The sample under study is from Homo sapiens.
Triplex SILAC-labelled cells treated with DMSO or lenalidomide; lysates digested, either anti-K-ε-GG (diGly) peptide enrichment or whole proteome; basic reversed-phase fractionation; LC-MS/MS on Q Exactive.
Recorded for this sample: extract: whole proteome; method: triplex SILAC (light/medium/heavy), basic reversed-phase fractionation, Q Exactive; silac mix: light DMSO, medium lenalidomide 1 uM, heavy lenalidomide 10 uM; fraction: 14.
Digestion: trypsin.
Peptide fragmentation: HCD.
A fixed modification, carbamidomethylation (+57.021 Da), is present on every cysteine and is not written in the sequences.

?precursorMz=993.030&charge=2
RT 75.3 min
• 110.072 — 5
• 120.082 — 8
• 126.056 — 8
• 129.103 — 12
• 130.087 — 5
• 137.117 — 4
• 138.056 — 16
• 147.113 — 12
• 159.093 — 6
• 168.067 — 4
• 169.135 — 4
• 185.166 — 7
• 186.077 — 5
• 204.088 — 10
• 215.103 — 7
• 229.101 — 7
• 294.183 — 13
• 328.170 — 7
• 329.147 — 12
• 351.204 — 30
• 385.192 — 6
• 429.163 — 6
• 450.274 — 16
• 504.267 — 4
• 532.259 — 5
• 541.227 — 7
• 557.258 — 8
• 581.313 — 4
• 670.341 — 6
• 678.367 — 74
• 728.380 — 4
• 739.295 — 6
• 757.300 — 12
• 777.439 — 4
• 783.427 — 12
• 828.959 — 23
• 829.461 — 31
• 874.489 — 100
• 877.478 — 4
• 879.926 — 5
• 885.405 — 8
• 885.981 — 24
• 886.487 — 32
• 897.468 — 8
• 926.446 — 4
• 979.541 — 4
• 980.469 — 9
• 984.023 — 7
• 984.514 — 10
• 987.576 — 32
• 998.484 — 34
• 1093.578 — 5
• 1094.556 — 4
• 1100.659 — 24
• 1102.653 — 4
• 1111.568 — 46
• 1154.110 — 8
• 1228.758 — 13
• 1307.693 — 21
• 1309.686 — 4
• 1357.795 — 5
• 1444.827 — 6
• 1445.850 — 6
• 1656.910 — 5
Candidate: VDNPDSEKLIPVPMVGFK
Reliability: very strong, 99%
Matched intensity: 83% | Backbone bonds with an ion: 15 of 17 | Source protein: Nucleoporin p54 (NUP54, Q7Z3B4) | Position in protein: 314-331
Assignments: y1 147.113; y2 294.183; y3 351.204; y4 450.274; y5 581.313; y6 678.367; y7 777.439; y8 874.489; y9 987.576; y10 1100.659; y11 1228.758; y12 1357.795; y13 1444.827; y15 1656.910; y15++ 828.959; y16++ 885.981; b2 215.103; b3 329.147; b5 541.227; b7 757.300; b8 885.405; b9 998.484; b10 1111.568; b12 1307.693; y1-H2O 129.103; y1-NH3 130.087; b7-H2O 739.295; b9-H2O 980.469; p-H2O++ 984.023; p-NH3++ 984.514; PM internal 229.101; VPM internal 328.170; PMVG internal 385.192; PDSE internal 429.163; PMVGF internal 532.259; PDSEK internal 557.258; PDSEKL internal 670.341; imm F 120.082; y15++ M+1 829.461; y16++ M+1 886.487